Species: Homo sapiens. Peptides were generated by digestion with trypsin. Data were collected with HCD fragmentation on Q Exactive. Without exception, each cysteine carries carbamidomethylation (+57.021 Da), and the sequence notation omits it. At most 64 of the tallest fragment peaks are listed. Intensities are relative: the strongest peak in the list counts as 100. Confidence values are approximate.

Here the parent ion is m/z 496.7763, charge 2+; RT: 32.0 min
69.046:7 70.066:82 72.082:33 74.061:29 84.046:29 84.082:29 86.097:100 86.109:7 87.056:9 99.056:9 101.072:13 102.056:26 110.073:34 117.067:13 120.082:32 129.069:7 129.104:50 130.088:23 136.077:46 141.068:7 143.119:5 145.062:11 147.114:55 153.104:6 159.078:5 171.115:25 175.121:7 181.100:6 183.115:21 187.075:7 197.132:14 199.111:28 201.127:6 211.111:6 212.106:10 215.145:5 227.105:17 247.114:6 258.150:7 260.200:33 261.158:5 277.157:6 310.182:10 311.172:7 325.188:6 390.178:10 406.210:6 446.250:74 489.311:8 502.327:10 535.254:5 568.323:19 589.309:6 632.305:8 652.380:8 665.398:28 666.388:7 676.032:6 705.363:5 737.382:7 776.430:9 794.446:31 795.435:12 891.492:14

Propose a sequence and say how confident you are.
TPEYLELK (prob. 99%)

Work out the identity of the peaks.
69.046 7 n/a
70.066 82 Imm-P
72.082 33 n/a
74.061 29 a1+
84.046 29 Imm-E-H2O
84.082 29 Imm-K-NH3
86.097 100 Imm-L/I
86.109 7 n/a
87.056 9 n/a
99.056 9 n/a
101.072 13 n/a
102.056 26 Imm-E
110.073 34 n/a
117.067 13 n/a
120.082 32 n/a
129.069 7 n/a
129.104 50 y1-H2O+
130.088 23 y1-NH3+
136.077 46 Imm-Y
141.068 7 n/a
143.119 5 n/a
145.062 11 n/a
147.114 55 y1+
153.104 6 n/a
159.078 5 n/a
171.115 25 a2+
175.121 7 n/a
181.100 6 b2-H2O+
183.115 21 n/a
187.075 7 n/a
197.132 14 n/a
199.111 28 b2+
201.127 6 n/a
211.111 6 n/a
212.106 10 n/a
215.145 5 n/a
227.105 17 int(PE)
247.114 6 n/a
258.150 7 n/a
260.200 33 y2+
261.158 5 n/a
277.157 6 int(YL)
310.182 10 n/a
311.172 7 n/a
325.188 6 n/a
390.178 10 n/a
406.210 6 n/a
446.250 74 y7++
489.311 8 n/a
502.327 10 y4+
535.254 5 n/a
568.323 19 n/a
589.309 6 n/a
632.305 8 n/a
652.380 8 n/a
665.398 28 y5+
666.388 7 n/a
676.032 6 n/a
705.363 5 n/a
737.382 7 n/a
776.430 9 y6-H2O+
794.446 31 y6+
795.435 12 n/a
891.492 14 y7+

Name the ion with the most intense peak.
Peak m/z 86.097 -> Imm-L/I: the immonium ion of leucine or isoleucine.